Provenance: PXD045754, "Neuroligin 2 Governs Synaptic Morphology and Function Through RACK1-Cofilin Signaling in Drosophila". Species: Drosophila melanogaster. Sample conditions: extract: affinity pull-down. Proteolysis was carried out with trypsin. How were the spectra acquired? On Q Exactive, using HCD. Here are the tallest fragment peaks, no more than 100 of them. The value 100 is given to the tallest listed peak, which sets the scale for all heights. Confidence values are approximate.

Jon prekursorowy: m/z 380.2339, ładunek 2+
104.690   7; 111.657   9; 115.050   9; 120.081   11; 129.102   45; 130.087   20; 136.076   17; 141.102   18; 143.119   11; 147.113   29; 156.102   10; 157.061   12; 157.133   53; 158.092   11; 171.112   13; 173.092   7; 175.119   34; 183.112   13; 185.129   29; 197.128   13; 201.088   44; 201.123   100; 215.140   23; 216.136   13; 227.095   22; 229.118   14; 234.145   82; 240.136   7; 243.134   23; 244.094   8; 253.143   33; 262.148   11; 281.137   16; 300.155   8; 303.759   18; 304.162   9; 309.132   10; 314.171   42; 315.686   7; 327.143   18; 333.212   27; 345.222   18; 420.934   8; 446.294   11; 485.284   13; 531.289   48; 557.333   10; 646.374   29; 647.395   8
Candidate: LAELVSK, 0.98
Calculated mass: 758.4538 Da
Precursor error: -0.7 ppm
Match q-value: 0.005
Observed mass: 758.453 Da
What each peak is:
y1: 147.113
y2: 234.145
y3: 333.212
y4: 446.294
y6: 646.374
b2: 185.129
b3: 314.171
y1-H2O: 129.102
y1-NH3: 130.087
y2-H2O: 216.136
y4-NH3^2+: 215.140
y5-H2O: 557.333
a2: 157.133